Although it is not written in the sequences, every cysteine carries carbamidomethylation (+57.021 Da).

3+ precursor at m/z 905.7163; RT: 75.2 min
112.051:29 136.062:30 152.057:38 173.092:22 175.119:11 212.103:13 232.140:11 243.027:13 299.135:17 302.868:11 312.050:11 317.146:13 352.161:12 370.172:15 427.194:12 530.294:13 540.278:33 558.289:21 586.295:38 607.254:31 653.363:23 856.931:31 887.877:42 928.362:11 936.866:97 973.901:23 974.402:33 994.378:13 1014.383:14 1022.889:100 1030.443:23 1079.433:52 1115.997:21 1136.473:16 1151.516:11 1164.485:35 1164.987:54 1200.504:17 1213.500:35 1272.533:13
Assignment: ATGSAGLLGDPECEGSPPEHS(+79.97)PEQGR
Posterior probability: 90%
Modified residues: phosphorylation on S21
Formula: C107H168N33O46PS
Calculated mass: 2714.1280 Da
Matched intensity: 75%
Bond coverage: 11 of 25
Neutral mass: 2714.127 Da
Order not shown by the fragments: A1-T2, G3-S4, G6-L7, P11-S16, P17-S21, P22-Q24
Fragment matches:
- b2, 173.09
- y1, 175.12
- b3-H2O, 212.10
- y2, 232.14
- b4-H2O, 299.14
- b4, 317.15
- b5-H2O, 370.17
- b6-H2O, 427.19
- a7, 530.29
- b7-H2O, 540.28
- b7, 558.29
- y5, 586.30
- y10^2+, 607.25
- b8-H2O, 653.36
- y16-H3PO4^2+, 887.88
- y16^2+, 936.87
- y18-H3PO4^2+, 973.90
- y18-H3PO4^2+ 13C, 974.40
- y17^2+, 994.38
- y18-NH3^2+, 1014.38
- y18^2+, 1022.89
- y19-H3PO4^2+, 1030.44
- y19^2+, 1079.43
- y21^2+, 1164.49
- y21^2+ 13C, 1164.99
- y10, 1213.50

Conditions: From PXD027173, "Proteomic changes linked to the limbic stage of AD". The sample material stems from Homo sapiens. Conditions of this sample: material: brain tissue, entorhinal cortex; clinical group: Alzheimer's disease (Braak stage III-IV); extract: Fe(III)-IMAC phosphopeptide enrichment. Proteins were digested with trypsin. Instrument = Q Exactive HF; fragmentation = HCD.